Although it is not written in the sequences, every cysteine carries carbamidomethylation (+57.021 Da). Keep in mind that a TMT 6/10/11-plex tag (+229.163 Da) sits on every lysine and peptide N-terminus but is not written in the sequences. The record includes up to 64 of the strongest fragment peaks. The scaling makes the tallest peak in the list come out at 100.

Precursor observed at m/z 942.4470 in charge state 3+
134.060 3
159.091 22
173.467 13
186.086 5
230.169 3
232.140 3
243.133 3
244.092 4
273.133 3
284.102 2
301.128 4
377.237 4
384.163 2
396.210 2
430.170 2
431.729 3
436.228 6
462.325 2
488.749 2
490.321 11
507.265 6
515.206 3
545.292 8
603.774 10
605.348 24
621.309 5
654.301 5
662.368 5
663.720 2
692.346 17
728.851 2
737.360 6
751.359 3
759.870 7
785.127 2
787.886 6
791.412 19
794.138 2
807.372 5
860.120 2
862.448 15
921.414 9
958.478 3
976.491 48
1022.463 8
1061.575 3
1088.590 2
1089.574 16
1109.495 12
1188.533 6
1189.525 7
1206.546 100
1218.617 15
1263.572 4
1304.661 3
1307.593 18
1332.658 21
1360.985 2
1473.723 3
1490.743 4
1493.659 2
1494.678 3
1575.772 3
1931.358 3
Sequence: FIN(+0.98)GEANIENWTPSTNDANAGFGR - firm, 99%
Precursor mass error: -2.3 ppm | Source protein: Glucanase (CTHT_0031000, G0S477) | Species: Chaetomium thermophilum | Order not shown by the fragments: G21-F22, G23-R24
Assigned peaks:
- y2, 232.14
- y4, 436.23
- y5, 507.27
- y6, 621.31
- y7, 692.35
- y8, 807.37
- y9, 921.41
- y10, 1022.46
- y11, 1109.50
- y12, 1206.55
- y12^2, 603.77
- y13, 1307.59
- y13^2, 654.30
- y14, 1493.66
- b1, 377.24
- b2, 490.32
- b3, 605.35
- b4, 662.37
- b5, 791.41
- b6, 862.45
- b7, 976.49
- b8, 1089.57
- b9, 1218.62
- b10, 1332.66
- y12-H2O, 1188.53
- y12-NH3, 1189.53
- b7-H2O, 958.48
- a2, 462.33
- a8, 1061.58
- a10, 1304.66
- int. AN, 186.09
- int. IE, 243.13
- int. EN, 244.09
- int. NW-CO, 273.13
- int. NW, 301.13
- int. ENW, 430.17
- int. PSTND, 515.21
- imm W, 159.09
- whole tag, 230.17

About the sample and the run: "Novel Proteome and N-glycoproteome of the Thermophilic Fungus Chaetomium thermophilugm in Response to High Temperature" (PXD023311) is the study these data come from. The sample under study is from Thermochaetoides thermophila. Experimental condition: strain: CGMCC 3.17990; material: mycelium; medium: CCM medium; time: 3 days growth; temperature: 30, 50 and 55 °C mixed in one TMT set; fraction: 12. Digestion: trypsin. MS2 spectra: HCD, acquired on Q Exactive Plus.